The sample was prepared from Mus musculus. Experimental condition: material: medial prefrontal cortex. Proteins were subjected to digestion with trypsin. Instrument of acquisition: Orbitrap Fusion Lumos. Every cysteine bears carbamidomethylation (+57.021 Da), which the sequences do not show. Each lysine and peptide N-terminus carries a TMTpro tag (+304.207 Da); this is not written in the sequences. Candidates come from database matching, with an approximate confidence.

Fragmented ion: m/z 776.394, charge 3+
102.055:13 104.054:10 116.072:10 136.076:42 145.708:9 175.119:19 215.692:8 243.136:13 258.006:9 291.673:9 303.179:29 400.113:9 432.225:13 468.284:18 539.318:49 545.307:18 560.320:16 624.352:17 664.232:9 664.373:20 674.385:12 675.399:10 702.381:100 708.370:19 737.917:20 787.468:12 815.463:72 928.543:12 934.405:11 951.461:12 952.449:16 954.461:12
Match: YAYLLESTMNEYIEQR
Confidence in the match: 0.99
Not ruled out: none found
Modified residues: only the fixed ones | Calculated monoisotopic mass: 2326.1476 Da | Share of listed intensity explained: 72% | Bond coverage: 11 of 15 | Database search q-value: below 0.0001 | Precursor neutral mass: 2326.160 Da
Peak assignments:
102.055	immonium E
104.054	immonium M
136.076	immonium Y
175.119	y1
243.136	internal LE
303.179	y2
432.225	y3
468.284	b1
539.318	b2
545.307	y4
674.385	a3
702.381	b3
708.370	y5
787.468	a4
815.463	b4
928.543	b5
951.461	y7